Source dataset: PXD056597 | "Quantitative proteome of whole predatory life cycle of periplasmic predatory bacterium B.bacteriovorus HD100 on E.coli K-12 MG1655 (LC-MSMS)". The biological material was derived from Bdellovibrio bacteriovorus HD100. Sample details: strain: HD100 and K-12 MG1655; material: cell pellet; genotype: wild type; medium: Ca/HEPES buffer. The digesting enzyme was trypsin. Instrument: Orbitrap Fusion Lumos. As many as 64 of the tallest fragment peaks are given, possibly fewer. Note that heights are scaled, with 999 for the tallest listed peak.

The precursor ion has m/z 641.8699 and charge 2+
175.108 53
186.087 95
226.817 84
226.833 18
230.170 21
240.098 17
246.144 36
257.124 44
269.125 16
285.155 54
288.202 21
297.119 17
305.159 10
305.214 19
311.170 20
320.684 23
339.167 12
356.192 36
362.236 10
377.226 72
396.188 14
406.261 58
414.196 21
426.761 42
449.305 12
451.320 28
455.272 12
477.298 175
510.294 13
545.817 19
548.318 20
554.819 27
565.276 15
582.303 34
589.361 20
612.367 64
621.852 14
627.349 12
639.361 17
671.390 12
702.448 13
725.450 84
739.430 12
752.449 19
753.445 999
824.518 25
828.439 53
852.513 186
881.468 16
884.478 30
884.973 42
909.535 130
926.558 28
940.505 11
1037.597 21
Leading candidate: (tmtpro)-TAYLVGQAGV, probability 0.99
Modified residues: a TMTpro tag on the N-terminus
Molecular formula: C52[13C]7H96N12[15N]2O17
Theoretical neutral mass: 1281.7253 Da
Precursor error: -0.1 ppm
Backbone bonds with an ion: 7 of 9
Neutral mass: 1281.725 Da
Residues whose order the peaks leave open: Y3-L4, G9-V10
Fragment assignments: 175.108 -> y2 +GV, 246.144 -> y3 +A, 406.261 -> b1 +(tmtpro)-T, 477.298 -> b2 +A, 753.445 -> b4 +YL, 852.513 -> b5 +V, 909.535 -> b6 +G, 1037.597 -> b7 +Q, 356.192 -> y4-H2O, 414.196 -> y5-NH3, 449.305 -> a2, 612.367 -> a3, 725.450 -> a4, 824.518 -> a5, 186.087 -> GQ internal, 257.124 -> GQA internal, 285.155 -> VGQ internal, 305.214 -> tag ion